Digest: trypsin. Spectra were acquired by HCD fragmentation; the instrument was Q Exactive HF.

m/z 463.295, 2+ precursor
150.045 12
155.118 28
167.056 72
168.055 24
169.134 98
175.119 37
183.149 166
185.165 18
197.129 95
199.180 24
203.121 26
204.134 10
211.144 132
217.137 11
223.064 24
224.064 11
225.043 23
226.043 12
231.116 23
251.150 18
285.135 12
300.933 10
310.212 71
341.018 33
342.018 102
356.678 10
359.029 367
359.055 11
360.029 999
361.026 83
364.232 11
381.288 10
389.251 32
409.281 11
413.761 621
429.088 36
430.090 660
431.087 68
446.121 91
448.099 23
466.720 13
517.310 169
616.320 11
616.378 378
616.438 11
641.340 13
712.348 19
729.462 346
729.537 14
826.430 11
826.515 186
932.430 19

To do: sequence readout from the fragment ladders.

A neutral mass of 924.575 Da follows from the precursor at m/z 463.295 with charge 2+.

From a start of water plus a proton (19.018), the y ions read from the C-terminal end:
y1 175.119: +156.101 = R
y? 389.251: +214.132 = a gap consistent with L/I + T
y? 517.310: +128.059 = Q
y? 616.378: +99.068 = V
y? 729.462: +113.084 = L/I
y? 826.515: +97.053 = P
Remaining mass between the last y ion and MH+: 99.07 = V

We read the b series from the N-terminus, starting from a proton (1.007):
b2 197.129: +196.122 = a gap consistent with P + V
b3 310.212: +113.083 = L/I
b4 409.281: +99.069 = V
From the last b ion to the whole peptide (MH+ - H2O): 498.29 = a gap, not read here

What the steps support is VPLVQ<gap 214.132>R; they leave the rest open. I and L are not distinguished.

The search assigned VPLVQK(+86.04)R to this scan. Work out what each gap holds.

K(+86.04) accounts for the 214.132 gap (calc. 214.132).
The peptide's calculated mass is 924.576 Da.

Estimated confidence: 90%
Ions assigned:
169.13 → a2
175.12 → y1
197.13 → b2
310.21 → b3
381.29 → a4
389.25 → y2
409.28 → b4
413.76 → y6^2+
517.31 → y3
616.38 → y4
729.46 → y5
826.52 → y6